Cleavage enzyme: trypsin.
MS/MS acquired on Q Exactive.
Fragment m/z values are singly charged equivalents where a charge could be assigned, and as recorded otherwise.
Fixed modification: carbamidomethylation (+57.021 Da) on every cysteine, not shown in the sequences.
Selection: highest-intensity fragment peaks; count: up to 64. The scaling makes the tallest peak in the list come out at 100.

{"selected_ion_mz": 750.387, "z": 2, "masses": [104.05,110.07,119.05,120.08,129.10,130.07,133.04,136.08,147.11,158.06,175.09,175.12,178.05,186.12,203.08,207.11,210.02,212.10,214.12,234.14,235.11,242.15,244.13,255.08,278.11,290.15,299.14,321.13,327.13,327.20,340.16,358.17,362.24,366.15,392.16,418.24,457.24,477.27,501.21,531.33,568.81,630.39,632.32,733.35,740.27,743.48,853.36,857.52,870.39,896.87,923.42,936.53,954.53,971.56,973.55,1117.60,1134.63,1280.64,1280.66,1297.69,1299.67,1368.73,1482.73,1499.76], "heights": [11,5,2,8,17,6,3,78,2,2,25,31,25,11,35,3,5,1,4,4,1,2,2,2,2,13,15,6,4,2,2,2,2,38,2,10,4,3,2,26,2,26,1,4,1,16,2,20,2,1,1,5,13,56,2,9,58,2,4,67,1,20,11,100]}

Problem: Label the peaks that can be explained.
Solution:
  104.05 imm. M
  136.08 imm. Y
  175.09 a2
  175.12 y1
  203.08 b2
  207.11 int. AY-CO
  235.11 int. AY
  244.13 int. KD
  278.11 int. YN
  290.15 y2
  299.14 int. YY-CO
  327.13 int. YY
  327.20 int. NLV
  366.15 b3
  392.16 int. YNN
  418.24 y3
  531.33 y4
  630.39 y5
  740.27 b6-NH3
  743.48 y6
  853.36 b7-NH3
  857.52 y7
  870.39 b7
  954.53 y8-NH3
  971.56 y8
  1117.60 y9-NH3
  1134.63 y9
  1280.66 y10-NH3
  1297.69 y10
  1368.73 y11
  1499.76 precursor

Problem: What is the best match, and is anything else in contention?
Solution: MAYYNNLVLKDR (99%)

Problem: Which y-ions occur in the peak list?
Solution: y1, y2, y3, y4, y5, y6, y7, y8, y9, y10 and y11.

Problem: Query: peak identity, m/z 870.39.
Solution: Ion: b7. m/z: 870.39. Corresponds to the first 7 residues (MAYYNNL), charge 1+.

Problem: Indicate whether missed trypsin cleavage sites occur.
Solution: 1; cleavage was missed after K10.